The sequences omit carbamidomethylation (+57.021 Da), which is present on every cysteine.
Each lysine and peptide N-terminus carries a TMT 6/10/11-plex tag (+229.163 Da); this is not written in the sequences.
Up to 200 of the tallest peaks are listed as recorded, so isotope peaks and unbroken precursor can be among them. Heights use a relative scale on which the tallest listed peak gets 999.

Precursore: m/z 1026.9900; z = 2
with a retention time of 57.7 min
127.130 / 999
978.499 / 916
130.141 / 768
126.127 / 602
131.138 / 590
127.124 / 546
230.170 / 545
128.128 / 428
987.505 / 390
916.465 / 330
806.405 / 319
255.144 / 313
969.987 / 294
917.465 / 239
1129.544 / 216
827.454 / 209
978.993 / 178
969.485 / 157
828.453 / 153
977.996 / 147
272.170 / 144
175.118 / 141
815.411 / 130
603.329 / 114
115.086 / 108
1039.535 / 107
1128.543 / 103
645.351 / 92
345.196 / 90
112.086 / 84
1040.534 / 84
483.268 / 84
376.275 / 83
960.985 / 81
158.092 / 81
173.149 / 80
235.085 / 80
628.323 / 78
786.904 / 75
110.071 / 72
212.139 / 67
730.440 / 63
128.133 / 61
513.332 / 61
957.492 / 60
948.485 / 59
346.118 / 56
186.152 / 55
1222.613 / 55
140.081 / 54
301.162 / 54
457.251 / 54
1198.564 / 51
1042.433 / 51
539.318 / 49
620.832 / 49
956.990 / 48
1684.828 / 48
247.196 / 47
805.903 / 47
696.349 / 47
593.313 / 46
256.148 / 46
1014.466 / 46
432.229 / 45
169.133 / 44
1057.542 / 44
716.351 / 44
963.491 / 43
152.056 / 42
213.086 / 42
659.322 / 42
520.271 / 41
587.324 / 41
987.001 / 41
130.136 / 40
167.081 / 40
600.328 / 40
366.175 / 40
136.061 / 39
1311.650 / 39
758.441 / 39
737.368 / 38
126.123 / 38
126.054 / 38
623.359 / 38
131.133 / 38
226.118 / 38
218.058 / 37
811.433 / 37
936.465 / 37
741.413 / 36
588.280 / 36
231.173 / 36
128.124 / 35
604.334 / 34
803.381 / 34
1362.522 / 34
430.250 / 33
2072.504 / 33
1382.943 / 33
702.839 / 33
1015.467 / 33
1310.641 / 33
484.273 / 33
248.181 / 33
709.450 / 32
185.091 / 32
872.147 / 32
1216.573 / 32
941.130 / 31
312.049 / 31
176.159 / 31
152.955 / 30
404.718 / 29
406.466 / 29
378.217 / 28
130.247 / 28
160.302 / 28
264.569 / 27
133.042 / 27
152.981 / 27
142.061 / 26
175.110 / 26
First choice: DSGRLS[+79.9663]PDLSVCGQPR, 99%
Modifications: phosphorylation on S6; Calculated monoisotopic mass: 2051.9662 Da; Precursor error: -0.4 ppm; Intensity explained: 58%; Bond coverage: 11 of 15; Observed mass: 2051.965 Da; Order not shown by the fragments: G3-R4, P7-D8, V11-C12, G13-Q14
Marked peaks: imm(R-NH3) 112.086, reporter ion 126.123, reporter ion 126.127, reporter ion 127.124, reporter ion 127.130, reporter ion 128.124, reporter ion 128.128, reporter ion 128.133, reporter ion 130.136, reporter ion 130.141, reporter ion 131.133, reporter ion 131.138, imm(C(cam)) 133.042, y_1-NH3 158.092, y_1 175.118, whole tag 230.170, whole tag M+1 231.173, y_2-NH3 255.144, y_2-NH3 M+1 256.148, y_2 272.170, int(SGR) 301.162, b_1 345.196, int(CGQ) 346.118, b_2 432.229, y_4 457.251, b_8-H3PO4²⁺ 520.271, b_4-NH3 628.323, b_4 645.351, y_6 716.351, a_5 730.440, b_5-NH3 741.413, b_5 758.441, y_7 803.381, y_15-H3PO4²⁺ 805.903, b_6-H3PO4 827.454, b_6-H3PO4 M+1 828.453, y_8 916.465, y_8 M+1 917.465, precursor-H3PO4²⁺ 977.996, y_9-NH3 1014.466, y_9-NH3 M+1 1015.467, b_8-H3PO4 1039.535, b_8-H3PO4 M+1 1040.534, y_10 1128.543, y_12-H3PO4 1310.641, y_12-H3PO4 M+1 1311.650

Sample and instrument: Taxon: Homo sapiens. Protease for the digest: trypsin. Mass spectrometer used: Q Exactive.